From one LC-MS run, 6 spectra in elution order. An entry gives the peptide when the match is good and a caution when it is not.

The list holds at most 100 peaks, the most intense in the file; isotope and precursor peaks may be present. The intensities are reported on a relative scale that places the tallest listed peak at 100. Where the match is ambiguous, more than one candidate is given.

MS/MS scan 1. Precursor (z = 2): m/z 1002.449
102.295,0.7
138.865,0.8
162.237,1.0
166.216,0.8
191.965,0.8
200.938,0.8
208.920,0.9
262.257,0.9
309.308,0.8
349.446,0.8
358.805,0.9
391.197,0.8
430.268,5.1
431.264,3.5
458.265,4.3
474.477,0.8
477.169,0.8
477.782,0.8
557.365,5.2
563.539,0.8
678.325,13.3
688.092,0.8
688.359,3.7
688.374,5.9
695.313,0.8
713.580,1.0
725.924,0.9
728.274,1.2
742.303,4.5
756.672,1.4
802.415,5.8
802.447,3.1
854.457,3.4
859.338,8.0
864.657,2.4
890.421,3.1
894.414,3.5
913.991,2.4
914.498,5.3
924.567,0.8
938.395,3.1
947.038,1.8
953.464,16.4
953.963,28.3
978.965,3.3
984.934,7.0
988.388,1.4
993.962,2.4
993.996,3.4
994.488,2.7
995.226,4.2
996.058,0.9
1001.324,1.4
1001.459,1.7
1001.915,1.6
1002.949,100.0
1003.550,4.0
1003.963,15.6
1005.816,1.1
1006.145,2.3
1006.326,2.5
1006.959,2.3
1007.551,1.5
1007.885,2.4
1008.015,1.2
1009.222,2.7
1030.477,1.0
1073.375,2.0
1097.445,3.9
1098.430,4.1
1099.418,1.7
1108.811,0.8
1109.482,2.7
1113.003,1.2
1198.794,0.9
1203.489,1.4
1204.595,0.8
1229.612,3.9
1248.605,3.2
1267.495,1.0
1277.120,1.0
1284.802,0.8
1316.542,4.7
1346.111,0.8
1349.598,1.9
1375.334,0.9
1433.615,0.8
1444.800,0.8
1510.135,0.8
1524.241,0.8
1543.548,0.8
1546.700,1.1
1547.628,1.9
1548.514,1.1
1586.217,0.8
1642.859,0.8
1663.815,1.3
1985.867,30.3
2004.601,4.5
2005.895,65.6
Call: KTEVVMNSQQT[Phospho]PVGT[Phospho]PK (confidence 90%)
Species: Homo sapiens | Order taken from the database: T2-V4, V5-M6, S8-Q10, P12-K17
Peaks accounted for: 430.268 a4 | 458.265 b4 | 678.325 y6 | 688.374 b6 | 802.415 b7 | 859.338 y7 | 938.395 y16++ | 953.464 prec-H3PO4++ | 953.963 prec-H3PO4++ M+1 | 1097.445 y9-H2O | 1098.430 y9-NH3 | 1316.542 y11 | 1349.598 y12-H3PO4

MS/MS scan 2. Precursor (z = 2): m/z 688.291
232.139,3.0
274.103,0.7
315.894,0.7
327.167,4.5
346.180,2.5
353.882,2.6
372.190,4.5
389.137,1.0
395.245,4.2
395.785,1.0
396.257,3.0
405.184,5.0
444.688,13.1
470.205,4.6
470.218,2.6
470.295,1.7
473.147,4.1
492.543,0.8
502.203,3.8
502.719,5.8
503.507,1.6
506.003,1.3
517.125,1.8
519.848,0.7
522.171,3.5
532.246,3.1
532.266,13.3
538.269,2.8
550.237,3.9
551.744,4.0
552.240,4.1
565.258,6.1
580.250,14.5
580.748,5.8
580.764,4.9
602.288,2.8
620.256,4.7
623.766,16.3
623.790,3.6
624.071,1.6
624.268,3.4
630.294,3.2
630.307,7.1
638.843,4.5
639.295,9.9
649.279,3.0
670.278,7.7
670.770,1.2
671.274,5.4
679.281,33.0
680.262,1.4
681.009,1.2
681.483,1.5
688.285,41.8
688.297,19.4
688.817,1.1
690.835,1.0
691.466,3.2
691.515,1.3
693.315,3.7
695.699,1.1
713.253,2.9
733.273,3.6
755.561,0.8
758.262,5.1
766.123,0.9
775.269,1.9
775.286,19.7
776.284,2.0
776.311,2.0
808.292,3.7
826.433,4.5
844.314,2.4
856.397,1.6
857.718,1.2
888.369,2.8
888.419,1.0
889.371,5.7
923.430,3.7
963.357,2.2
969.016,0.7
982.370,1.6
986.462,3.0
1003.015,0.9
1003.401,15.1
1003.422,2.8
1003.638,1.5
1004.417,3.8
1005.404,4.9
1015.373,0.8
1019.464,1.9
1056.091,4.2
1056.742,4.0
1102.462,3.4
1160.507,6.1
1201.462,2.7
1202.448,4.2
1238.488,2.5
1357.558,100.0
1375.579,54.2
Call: ESGVDIY[Phospho]HYGR (confidence 99%)
Species: Homo sapiens | Order taken from the database: H8-Y9
Peaks accounted for: 232.139 y2 | 274.103 b3 | 444.688 y6++ | 502.203 y7++ | 532.266 y4 | 551.744 y8++ | 552.240 y8++ M+1 | 580.250 y9++ | 580.748 y9++ M+1 | 623.766 y10++ | 624.268 y10++ M+1 | 639.295 prec-H3PO4++ | 679.281 prec-H2O++ | 688.285 prec++ | 758.262 y5-NH3 | 775.286 y5 | 776.284 y5 M+1 | 844.314 b7 | 888.369 y6 | 963.357 b8-H2O | 1003.401 y7 | 1102.462 y8 | 1201.462 b10

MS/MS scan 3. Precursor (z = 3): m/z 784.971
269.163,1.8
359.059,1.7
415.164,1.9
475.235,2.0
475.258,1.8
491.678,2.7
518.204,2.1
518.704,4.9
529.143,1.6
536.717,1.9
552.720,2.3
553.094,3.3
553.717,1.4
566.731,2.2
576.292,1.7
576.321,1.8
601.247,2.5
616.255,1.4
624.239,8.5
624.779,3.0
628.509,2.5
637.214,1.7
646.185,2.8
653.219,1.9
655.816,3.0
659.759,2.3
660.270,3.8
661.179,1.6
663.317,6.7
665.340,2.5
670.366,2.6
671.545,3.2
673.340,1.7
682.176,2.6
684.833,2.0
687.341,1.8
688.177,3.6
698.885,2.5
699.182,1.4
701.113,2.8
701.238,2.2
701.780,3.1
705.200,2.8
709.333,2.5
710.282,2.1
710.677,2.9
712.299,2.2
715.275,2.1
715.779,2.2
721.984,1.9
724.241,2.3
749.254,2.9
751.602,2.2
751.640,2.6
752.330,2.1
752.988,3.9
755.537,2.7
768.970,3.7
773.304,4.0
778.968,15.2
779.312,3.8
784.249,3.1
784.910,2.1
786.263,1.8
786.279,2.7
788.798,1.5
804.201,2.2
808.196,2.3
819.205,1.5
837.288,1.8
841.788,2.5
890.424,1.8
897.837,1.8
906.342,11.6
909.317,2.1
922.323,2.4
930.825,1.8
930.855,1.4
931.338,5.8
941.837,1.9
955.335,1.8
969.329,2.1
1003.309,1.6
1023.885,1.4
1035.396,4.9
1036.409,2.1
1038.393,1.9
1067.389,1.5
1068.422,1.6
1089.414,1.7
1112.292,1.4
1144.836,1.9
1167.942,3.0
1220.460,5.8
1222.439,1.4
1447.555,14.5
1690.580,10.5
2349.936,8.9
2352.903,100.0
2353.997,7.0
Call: GHLHDLSEY[Phospho]DAEY[Phospho]STWNR (confidence 85%)
Species: Homo sapiens | Order taken from the database: G1-L6, S7-Y9, W16-R18
Peaks accounted for: 475.235 y3 | 518.204 y7++ | 553.717 y8++ | 566.731 b9++ | 576.292 y4 | 624.239 b10++ | 659.759 b11++ | 663.317 y5 | 673.340 b6 | 715.275 b12-H2O++ | 715.779 b12-H2O++ M+1 | 724.241 y10-NH3++ | 778.968 prec-H2O+++ | 906.342 y6 | 930.825 b15-H2O++ | 1023.885 b16-H2O++ | 1035.396 y7 | 1036.409 y7 M+1 | 1089.414 y8-NH3 | 1447.555 b12 | 1690.580 b13 | 2352.903 prec

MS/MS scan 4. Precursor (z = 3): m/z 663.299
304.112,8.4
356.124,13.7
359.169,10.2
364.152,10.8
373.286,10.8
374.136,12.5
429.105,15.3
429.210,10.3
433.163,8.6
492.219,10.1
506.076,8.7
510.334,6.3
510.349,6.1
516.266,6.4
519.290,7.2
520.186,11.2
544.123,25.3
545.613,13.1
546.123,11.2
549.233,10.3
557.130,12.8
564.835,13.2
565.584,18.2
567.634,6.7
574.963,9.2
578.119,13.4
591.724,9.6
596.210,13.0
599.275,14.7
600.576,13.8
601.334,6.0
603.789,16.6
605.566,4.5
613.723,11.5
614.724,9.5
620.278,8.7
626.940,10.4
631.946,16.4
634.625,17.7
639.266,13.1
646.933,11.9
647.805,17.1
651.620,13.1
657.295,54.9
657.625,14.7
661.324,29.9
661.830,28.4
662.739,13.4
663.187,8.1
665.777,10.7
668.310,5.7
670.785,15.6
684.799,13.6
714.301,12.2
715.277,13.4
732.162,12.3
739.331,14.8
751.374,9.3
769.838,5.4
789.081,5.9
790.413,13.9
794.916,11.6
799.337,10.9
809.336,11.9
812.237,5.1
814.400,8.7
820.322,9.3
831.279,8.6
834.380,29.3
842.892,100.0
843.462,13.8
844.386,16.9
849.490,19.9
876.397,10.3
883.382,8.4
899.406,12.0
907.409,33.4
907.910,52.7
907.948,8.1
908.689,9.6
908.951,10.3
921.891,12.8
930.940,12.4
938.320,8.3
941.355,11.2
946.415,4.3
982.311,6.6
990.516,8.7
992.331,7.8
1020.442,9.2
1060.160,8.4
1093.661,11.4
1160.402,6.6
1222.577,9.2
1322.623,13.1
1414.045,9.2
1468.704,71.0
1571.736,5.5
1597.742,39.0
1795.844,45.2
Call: SSESEFTQY[Phospho]TTHHILK (confidence 98%)
Species: Homo sapiens | Order taken from the database: T7-Y9, T10-H12, I14-K16
Peaks accounted for: 304.112 b3 | 364.152 int(SEF) | 373.286 y3 | 510.334 y4 | 520.186 b5 | 657.295 prec-H2O+++ | 657.625 prec-H2O+++ M+1 | 661.324 y10++ | 661.830 y10++ M+1 | 834.380 y13-NH3++ | 842.892 y13++ | 849.490 y7 | 907.409 y14++ | 907.910 y14++ M+1 | 1468.704 y11 | 1597.742 y12

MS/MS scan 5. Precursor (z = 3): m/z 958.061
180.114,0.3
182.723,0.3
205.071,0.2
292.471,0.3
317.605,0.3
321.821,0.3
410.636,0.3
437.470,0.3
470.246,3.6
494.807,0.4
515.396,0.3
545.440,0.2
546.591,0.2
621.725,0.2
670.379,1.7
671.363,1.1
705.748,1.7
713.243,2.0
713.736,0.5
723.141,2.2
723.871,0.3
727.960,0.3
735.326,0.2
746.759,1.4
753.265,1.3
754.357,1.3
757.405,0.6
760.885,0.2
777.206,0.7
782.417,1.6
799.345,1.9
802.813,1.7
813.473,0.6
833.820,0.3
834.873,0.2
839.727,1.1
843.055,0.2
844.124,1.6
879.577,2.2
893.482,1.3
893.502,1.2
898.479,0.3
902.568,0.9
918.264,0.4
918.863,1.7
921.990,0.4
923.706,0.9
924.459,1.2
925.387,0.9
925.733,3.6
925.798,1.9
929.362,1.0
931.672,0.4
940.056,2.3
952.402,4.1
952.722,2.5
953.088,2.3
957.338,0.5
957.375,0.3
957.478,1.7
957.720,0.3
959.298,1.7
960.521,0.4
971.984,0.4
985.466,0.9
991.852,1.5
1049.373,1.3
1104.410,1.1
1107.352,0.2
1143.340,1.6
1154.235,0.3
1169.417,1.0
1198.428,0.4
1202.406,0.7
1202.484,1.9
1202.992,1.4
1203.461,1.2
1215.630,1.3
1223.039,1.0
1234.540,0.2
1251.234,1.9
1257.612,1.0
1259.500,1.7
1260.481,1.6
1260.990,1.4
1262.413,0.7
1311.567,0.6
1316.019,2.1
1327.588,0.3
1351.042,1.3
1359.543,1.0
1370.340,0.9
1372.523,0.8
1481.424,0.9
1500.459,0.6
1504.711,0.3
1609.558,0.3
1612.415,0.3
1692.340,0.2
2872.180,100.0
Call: GPSLNPVLDY[Phospho]DHGSRSQESGYY[Phospho]DR (confidence 35%) / GPSLNPVLDY[Phospho]DHGSRSQESGY[Phospho]YDR (confidence 30%) / GPSLNPVLDYDHGSRSQES[Phospho]GYY[Phospho]DR (confidence 5%)
Peaks accounted for (top candidate): 753.265 y5 | 802.813 y13-NH3++ | 893.482 b9 | 925.387 prec-H3PO4+++ | 952.402 b17++ | 1104.410 y17++ | 1202.484 y19++ | 1202.992 y19++ M+1 | 1259.500 y20++ | 1316.019 y21++ | 1351.042 y22-NH3++ | 1359.543 y22++ | 2872.180 prec

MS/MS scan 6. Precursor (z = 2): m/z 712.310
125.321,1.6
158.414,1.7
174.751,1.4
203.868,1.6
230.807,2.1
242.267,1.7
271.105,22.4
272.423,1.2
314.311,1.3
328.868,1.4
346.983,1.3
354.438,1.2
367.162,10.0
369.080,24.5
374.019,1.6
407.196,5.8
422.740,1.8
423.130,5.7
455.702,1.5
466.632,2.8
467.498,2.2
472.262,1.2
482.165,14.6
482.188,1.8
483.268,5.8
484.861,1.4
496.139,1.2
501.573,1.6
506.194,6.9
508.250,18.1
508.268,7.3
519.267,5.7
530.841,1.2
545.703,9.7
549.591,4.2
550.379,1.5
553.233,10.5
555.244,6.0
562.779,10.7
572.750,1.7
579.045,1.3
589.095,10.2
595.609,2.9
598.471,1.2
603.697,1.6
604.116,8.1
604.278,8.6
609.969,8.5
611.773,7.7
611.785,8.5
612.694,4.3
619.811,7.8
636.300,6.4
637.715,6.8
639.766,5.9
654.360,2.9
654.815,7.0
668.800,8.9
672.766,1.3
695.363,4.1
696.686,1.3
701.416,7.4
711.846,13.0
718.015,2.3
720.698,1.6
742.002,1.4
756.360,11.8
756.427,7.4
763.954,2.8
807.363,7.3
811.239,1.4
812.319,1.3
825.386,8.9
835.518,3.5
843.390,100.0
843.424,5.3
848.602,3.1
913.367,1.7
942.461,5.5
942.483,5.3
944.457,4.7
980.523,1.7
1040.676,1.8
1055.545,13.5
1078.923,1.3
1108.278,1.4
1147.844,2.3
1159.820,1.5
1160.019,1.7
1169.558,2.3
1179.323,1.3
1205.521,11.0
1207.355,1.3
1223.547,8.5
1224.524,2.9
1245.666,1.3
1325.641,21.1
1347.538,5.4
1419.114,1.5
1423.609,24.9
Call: SNS[Phospho]LVSTFTMEK (confidence 98%)
Species: Homo sapiens | Order taken from the database: T7-T9, M10-K12
Peaks accounted for: 271.105 b3-H3PO4 | 369.080 b3 | 407.196 y3 | 482.165 b4 | 519.267 y9-H2O++ | 611.773 y10++ | 619.811 y11-H3PO4++ | 668.800 y11++ | 756.360 y6 | 825.386 y7-H2O | 843.390 y7 | 942.461 y8 | 1055.545 y9 | 1205.521 y10-NH3 | 1423.609 prec

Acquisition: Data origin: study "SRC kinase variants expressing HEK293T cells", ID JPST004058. Origin (species): Homo sapiens. The sample was digested using trypsin.